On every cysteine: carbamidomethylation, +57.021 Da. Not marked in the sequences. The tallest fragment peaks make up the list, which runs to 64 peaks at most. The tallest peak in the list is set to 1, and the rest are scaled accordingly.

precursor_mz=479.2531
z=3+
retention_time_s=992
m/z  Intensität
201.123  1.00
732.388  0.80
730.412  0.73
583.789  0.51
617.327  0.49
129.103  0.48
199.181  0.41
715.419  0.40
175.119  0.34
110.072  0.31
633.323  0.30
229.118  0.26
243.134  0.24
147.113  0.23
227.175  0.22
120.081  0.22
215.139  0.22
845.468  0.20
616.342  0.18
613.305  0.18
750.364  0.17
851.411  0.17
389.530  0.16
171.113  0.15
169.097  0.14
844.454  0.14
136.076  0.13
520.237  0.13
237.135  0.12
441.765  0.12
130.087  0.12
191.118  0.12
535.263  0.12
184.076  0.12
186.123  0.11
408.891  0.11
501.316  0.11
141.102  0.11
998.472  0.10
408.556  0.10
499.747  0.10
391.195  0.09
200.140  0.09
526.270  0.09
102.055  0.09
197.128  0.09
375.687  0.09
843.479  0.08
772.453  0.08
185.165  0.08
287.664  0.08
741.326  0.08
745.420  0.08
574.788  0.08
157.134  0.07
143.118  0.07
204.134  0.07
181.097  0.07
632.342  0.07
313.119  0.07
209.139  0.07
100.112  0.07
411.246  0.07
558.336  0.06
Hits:
1. LGVPAFTHSDVHR (confidence 99%)
PTMs: none; Chemical formula: C64H98N20O18; Monoisotopic mass: 1434.7368 Da; Precursor error: +0.5 ppm; Share of listed intensity explained: 27%; Bond coverage: 10 of 12; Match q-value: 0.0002; Measured neutral mass: 1434.737 Da; Order not fixed by the main ion series: L1-G2, V11-H12
Marked peaks:
110.072  immonium H
120.081  immonium F
143.118  a2
171.113  b2
175.119  y1
375.687  y6++
389.530  y10+++
411.246  y3
499.747  y8++
526.270  y4
535.263  y9++
574.788  y10-H2O++
583.789  y10++
613.305  y5
633.323  y11++
750.364  y6
851.411  y7
998.472  y8
Probable co-eluting peptide: IIVIESER (2+), giving b2 227.175, y3 391.195, y4 520.237, y6 732.388, y7 845.468

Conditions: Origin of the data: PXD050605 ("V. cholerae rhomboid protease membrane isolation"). The sample derives from Vibrio cholerae O1 biovar El Tor str. N16961. Sample details: strain: N16961; material: membrane fraction; fraction: gel band 10. For digestion, trypsin was used. The mass spectrometer was Orbitrap Fusion Lumos.